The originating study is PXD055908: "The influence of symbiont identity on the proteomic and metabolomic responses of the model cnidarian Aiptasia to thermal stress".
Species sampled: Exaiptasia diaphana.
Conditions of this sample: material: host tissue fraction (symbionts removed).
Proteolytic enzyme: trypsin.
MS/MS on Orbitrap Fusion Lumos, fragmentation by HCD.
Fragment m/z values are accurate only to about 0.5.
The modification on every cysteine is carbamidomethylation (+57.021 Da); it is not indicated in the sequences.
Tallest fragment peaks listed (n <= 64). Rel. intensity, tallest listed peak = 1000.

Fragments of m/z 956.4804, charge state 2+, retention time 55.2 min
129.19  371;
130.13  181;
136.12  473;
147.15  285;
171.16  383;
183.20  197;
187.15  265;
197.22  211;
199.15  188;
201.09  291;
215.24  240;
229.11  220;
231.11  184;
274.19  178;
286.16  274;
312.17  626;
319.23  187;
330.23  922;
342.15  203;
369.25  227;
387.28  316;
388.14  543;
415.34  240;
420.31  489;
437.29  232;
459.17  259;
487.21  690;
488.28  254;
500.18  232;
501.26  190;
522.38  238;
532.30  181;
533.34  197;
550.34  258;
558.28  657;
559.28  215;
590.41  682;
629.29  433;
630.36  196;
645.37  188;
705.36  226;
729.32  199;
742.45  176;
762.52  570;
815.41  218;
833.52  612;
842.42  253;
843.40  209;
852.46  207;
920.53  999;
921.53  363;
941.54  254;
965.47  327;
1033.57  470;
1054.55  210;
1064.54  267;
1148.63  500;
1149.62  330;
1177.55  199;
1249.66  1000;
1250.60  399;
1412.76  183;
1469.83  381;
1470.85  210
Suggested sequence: LTDLGYTDLSAGDGLTATK, confident, 99%
Modifications: none; Formula: C82H134N20O32; Mass error: -0.6 ppm; Intensity explained: 56%; Bonds covered: 16 of 18; Protein: Ammonium transporter AmtB-like domain-containing protein (A0A913X9B3); Species: Exaiptasia diaphana; Measured neutral mass: 1910.946 Da
Fragment annotation: y1 (147.15), y3 (319.23), y4 (420.31), y5 (533.34), y6 (590.41), y7 (705.36), y8 (762.52), y9 (833.52), y10 (920.53), y11 (1033.57), y12 (1148.63), y13 (1249.66), y14 (1412.76), y15 (1469.83), b2 (215.24), b3 (330.23), y1-18 (129.19), y2-17 (231.11), y9-18 (815.41), b2-18 (197.22), b3-18 (312.17), b6-18 (645.37), a2 (187.15), a4 (415.34), Imm-Y (136.12), y10 iso1 (921.53), y12 iso1 (1149.62), y13 iso1 (1250.60), y15 iso1 (1470.85)